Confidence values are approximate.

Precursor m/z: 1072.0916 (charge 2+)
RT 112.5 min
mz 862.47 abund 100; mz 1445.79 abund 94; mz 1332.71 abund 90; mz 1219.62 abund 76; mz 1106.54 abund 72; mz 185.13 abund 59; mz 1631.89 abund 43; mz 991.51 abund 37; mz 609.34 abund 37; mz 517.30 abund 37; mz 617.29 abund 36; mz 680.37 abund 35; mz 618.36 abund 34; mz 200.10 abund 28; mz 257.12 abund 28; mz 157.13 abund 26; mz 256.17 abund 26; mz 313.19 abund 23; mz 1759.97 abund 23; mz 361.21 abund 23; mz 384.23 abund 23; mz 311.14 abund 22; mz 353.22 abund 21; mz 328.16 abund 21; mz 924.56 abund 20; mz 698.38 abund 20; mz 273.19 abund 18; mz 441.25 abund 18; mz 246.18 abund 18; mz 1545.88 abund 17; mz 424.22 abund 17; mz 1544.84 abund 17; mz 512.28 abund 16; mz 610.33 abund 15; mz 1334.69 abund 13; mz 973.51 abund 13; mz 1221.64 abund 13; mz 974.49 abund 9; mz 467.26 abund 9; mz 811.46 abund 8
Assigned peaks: 246.18 is y2 +VK; 361.21 is y3 +D; 517.30 is y5 +GV; 862.47 is y8 +PFT; 991.51 is y9 +E; 1106.54 is y10 +D; 1219.62 is y11 +L; 1332.71 is y12 +L; 1445.79 is y13 +I; 1631.89 is y15 +SV; 185.13 is b2 +AL; 256.17 is b3 +A; 384.23 is b4 +Q; 441.25 is b5 +G; 512.28 is b6 +A; 698.38 is b8 +SV; 811.46 is b9 +I; 924.56 is b10 +L; 424.22 is b5-NH3; 680.37 is b8-H2O; 157.13 is a2; 200.10 is int(AQ); 257.12 is int(AQG); 313.19 is int(LAQ); 328.16 is int(AQGA); 617.29 is int(PFTGVD)
Best hit: ALAQGASVILLDEPFTGVDVK
Reliability: firm
Runners-up: none in contention
Modifications: none
Monoisotopic mass: 2142.1572 Da
Precursor error: +5.3 ppm
Intensity explained: 79%
Bonds covered: 14 of 20
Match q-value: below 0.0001
Species: Paracoccus denitrificans
Measured neutral mass: 2142.169 Da
Residues whose order the peaks leave open: A1-L2, S7-V8, P14-T16, G17-V18, V20-K21

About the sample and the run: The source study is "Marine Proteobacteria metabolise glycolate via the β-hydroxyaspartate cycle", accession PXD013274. Sample organism: Paracoccus denitrificans PD1222. The sample: strain: PD1222; material: cells; time: mid-exponential phase; extract: SDS lysate, tryptic peptides (SP3). Proteolysis: trypsin. Spectra from Q Exactive.